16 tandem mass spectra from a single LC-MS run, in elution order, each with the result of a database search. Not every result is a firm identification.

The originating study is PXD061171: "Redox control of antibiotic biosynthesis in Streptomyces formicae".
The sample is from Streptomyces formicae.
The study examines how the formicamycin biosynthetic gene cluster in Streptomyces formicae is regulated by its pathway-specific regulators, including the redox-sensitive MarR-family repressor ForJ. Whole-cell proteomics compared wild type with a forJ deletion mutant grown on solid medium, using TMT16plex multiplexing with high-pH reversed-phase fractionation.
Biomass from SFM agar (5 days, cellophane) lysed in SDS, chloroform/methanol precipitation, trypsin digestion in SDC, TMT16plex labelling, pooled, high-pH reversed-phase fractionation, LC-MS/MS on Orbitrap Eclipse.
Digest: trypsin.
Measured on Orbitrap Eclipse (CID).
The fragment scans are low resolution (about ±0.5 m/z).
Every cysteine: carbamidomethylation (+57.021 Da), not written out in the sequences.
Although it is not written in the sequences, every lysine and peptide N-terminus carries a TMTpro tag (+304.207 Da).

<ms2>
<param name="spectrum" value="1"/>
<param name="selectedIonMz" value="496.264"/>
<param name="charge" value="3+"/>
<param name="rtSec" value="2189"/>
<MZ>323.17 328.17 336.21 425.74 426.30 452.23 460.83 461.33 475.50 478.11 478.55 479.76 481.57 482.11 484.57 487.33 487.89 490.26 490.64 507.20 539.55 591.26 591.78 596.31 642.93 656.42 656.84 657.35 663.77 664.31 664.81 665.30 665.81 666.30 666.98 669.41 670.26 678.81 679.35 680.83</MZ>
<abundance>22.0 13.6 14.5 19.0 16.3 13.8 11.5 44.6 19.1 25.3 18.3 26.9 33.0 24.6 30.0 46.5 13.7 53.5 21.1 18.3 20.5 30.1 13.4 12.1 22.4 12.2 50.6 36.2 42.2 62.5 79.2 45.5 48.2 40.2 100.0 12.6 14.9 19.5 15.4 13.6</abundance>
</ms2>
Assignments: 507.20 = y5; 670.26 = y6; 461.33 = b1; 591.26 = b9(2+); 656.84 = b10(2+)
Ranking:
1. RPASTYSGGMR: 0.45

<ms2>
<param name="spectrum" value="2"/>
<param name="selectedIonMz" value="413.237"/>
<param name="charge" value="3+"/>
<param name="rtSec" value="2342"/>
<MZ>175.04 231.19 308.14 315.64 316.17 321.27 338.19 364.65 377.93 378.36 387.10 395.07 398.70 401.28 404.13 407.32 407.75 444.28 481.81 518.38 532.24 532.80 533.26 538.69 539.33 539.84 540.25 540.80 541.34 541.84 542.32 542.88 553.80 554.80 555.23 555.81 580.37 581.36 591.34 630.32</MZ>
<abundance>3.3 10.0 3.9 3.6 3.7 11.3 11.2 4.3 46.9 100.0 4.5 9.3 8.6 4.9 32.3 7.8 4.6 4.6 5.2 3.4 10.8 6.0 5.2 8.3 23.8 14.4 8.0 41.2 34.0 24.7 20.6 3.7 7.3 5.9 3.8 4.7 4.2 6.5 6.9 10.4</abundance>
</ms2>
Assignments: 175.04 = y1; 404.13 = y3; 630.32 = y5; 315.64 = y5(2+); 231.19 = b1(2+); 481.81 = b5(2+); 532.24 = b6(2+); 591.34 = b2-17; 580.37 = a2
Ranking:
1. RFPEQTR: 0.95
Elemental formula: C48[13C]7H89N15[15N]2O15
Theoretical neutral mass: 1236.6900 Da

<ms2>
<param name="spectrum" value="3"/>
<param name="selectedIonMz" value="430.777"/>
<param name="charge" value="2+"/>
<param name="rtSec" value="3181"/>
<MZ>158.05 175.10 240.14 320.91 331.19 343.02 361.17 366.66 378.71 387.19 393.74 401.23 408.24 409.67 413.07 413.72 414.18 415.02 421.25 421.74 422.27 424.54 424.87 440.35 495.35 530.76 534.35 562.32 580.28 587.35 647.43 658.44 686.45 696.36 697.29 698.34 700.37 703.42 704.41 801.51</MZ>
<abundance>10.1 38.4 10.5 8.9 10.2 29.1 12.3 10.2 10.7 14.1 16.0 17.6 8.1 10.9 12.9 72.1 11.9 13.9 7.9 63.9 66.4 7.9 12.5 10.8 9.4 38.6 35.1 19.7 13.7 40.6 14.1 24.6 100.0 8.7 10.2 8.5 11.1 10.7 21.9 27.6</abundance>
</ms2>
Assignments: nothing assigned
Ranking: not identified

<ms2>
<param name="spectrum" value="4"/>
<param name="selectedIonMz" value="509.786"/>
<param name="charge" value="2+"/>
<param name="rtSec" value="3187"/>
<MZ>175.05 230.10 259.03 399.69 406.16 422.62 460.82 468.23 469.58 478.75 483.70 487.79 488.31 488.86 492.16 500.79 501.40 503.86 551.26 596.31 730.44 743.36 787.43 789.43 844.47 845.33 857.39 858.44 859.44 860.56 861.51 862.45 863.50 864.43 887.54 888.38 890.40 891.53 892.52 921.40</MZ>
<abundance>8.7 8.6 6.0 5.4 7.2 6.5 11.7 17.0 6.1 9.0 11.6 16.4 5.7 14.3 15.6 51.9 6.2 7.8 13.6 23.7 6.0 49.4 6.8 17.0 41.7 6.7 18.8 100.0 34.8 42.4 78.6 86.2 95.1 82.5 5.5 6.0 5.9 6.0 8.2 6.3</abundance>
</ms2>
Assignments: nothing assigned
Ranking: no peptide assigned

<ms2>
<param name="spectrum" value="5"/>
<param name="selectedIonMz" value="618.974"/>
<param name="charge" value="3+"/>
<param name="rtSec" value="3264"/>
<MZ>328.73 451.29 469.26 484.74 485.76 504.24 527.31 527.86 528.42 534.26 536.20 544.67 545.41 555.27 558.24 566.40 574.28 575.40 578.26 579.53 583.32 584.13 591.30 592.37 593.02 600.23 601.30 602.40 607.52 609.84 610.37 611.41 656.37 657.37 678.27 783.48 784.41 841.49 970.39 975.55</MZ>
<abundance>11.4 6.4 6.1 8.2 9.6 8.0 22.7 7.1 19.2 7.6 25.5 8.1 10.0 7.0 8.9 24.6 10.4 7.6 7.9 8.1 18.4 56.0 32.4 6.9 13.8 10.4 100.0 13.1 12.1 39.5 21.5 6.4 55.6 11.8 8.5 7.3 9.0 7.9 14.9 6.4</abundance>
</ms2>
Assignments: nothing assigned
Ranking: no peptide assigned

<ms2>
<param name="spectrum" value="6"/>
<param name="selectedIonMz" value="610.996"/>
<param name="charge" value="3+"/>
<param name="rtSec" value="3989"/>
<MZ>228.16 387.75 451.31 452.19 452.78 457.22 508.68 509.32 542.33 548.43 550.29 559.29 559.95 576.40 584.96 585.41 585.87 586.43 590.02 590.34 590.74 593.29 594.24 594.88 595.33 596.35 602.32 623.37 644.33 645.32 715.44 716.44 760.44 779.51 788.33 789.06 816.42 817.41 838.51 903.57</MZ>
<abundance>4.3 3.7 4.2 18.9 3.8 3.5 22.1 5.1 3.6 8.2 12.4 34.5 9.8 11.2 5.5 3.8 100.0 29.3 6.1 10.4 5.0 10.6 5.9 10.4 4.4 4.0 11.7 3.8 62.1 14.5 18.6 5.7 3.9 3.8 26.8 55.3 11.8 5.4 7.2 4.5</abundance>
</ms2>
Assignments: nothing assigned
Ranking: unknown

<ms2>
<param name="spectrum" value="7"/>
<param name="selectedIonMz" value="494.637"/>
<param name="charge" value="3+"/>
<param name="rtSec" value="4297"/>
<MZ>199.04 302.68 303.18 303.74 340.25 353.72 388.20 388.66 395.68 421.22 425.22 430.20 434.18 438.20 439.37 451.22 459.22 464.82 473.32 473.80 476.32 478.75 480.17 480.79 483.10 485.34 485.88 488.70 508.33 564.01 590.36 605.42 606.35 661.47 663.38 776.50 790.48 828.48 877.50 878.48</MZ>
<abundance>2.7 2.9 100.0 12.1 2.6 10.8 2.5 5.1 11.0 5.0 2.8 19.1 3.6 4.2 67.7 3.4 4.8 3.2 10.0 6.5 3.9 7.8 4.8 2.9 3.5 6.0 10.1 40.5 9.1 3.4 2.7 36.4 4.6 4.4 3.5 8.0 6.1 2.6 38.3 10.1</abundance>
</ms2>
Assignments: 451.22 = y1; 508.33 = y2; 605.42 = y3; 303.18 = y3(2+); 353.72 = y4(2+); 663.38 = b3; 776.50 = b4; 877.50 = b5; 439.37 = b5(2+); 430.20 = b5-18(2+); 488.70 = precursor-18(3+); 606.35 = y3 iso1; 878.48 = b5 iso1
Ranking:
1. WTALTPGK: 0.90
Elemental formula: C57[13C]14H114N12[15N]4O17
Theoretical neutral mass: 1480.8899 Da

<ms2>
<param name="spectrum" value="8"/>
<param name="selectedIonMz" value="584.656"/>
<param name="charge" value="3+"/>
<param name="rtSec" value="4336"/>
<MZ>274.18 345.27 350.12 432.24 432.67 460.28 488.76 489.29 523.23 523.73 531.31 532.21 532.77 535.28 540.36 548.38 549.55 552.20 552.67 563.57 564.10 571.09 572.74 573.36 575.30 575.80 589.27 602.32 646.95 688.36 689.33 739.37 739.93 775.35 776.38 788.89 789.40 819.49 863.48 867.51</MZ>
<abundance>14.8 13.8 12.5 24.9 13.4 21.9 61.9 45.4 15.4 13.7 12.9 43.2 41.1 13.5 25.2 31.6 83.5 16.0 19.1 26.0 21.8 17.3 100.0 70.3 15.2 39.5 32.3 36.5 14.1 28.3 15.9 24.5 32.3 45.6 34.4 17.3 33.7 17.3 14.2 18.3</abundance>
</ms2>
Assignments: 274.18 = y2; 345.27 = y3; 460.28 = y4; 589.27 = y5; 688.36 = y6; 775.35 = y7; 863.48 = b6; 488.76 = b7(2+); 532.21 = b8(2+); 739.37 = b12(2+); 789.40 = b13(2+); 689.33 = y6 iso1
Ranking:
1. SVTVDGLSVEDAVR as its M+1 isotope: 0.90
Elemental formula: C68[13C]7H128N18[15N]2O27
Theoretical neutral mass: 1749.9433 Da

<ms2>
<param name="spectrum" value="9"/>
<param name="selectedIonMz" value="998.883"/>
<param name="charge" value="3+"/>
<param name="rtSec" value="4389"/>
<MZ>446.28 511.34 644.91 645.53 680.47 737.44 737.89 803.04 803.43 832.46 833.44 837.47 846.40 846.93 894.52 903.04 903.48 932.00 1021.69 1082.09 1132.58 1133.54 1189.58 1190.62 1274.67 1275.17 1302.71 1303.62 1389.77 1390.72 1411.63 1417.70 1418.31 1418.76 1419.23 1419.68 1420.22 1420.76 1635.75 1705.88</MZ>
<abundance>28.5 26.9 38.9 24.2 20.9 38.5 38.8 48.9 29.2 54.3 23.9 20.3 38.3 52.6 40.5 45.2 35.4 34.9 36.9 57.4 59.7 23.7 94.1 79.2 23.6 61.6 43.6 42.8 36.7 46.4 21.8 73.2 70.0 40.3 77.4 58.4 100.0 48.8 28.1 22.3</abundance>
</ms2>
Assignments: nothing assigned
Ranking: none found

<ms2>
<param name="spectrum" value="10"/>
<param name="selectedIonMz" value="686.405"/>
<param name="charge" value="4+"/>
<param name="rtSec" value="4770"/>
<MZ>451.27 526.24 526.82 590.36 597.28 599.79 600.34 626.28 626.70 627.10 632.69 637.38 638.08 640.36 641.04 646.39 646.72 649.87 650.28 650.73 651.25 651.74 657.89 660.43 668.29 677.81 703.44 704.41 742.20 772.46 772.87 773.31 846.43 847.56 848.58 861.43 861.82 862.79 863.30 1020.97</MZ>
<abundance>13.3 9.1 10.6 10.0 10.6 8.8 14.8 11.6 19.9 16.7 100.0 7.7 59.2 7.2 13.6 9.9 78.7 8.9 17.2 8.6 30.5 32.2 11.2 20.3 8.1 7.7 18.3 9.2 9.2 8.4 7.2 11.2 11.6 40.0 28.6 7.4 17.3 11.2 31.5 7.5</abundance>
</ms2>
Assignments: nothing assigned
Ranking: unassigned

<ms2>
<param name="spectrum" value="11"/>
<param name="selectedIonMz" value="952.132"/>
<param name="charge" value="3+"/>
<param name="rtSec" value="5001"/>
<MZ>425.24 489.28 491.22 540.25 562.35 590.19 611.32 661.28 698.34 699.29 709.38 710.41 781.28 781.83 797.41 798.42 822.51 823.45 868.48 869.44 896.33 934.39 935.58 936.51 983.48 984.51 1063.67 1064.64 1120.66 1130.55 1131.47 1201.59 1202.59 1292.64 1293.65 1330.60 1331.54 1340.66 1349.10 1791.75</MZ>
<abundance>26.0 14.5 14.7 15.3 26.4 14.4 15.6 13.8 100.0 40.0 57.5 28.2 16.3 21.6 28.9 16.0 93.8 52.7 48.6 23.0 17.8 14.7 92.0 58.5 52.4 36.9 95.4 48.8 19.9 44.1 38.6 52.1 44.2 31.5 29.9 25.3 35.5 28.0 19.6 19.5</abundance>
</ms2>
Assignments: nothing assigned
Ranking: no confident match

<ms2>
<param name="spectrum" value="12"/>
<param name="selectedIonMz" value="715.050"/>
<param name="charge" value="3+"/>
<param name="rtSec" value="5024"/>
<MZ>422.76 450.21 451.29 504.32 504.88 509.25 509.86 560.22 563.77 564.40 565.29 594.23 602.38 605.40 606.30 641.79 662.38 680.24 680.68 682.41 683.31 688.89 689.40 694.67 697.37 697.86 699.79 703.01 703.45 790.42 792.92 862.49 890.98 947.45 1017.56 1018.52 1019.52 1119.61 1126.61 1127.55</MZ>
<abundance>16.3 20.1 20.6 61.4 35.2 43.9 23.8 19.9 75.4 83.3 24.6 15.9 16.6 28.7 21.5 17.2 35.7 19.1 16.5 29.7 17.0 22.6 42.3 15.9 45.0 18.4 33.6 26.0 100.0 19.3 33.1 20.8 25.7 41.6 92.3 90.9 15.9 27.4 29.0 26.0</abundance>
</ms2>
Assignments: nothing assigned
Ranking: unidentified

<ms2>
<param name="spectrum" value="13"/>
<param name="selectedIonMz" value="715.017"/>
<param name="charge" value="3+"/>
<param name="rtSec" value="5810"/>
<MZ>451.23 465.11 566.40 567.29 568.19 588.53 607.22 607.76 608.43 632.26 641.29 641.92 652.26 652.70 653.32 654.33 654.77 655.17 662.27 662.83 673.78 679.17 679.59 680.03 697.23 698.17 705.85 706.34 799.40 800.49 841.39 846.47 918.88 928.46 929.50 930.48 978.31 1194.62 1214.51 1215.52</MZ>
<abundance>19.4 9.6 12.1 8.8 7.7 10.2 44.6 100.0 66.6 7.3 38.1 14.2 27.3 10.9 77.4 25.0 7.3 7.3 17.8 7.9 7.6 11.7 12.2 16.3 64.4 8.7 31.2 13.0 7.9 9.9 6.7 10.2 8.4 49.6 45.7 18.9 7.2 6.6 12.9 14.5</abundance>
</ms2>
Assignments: nothing assigned
Ranking: unassigned

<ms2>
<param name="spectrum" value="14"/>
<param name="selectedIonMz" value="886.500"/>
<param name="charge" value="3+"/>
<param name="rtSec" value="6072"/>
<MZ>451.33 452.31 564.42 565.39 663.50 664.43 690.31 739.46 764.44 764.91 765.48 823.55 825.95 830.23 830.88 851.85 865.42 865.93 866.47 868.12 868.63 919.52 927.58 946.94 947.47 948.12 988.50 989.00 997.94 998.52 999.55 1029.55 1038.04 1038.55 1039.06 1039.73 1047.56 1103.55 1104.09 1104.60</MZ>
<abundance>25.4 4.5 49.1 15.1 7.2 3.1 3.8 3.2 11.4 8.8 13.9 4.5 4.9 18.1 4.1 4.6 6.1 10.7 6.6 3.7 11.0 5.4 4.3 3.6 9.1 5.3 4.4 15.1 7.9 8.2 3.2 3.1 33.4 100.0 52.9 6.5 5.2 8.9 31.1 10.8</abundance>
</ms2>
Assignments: nothing assigned
Ranking: unknown

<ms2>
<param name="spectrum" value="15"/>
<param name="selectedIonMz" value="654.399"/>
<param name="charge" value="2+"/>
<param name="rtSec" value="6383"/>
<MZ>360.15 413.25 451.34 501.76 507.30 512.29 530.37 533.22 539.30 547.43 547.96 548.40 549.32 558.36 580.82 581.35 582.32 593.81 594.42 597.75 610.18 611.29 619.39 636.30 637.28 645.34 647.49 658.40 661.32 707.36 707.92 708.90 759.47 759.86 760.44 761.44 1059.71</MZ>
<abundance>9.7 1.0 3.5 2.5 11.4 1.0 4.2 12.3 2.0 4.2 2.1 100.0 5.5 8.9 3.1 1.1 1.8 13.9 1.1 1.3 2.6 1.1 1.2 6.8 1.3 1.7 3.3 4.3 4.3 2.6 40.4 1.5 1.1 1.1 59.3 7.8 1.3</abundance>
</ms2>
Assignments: nothing assigned
Ranking: not identified

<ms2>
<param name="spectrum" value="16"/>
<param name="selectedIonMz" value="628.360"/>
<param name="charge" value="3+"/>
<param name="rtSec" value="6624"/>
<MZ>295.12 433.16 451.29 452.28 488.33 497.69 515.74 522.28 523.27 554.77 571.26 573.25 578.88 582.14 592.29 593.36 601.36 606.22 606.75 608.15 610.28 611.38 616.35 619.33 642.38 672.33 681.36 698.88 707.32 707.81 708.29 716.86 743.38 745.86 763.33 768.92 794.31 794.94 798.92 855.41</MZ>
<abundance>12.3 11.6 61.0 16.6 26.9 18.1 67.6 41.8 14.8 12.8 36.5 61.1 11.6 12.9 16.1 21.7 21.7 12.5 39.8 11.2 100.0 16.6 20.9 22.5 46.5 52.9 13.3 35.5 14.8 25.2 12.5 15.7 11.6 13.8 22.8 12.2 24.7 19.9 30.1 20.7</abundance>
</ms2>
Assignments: nothing assigned
Ranking: none found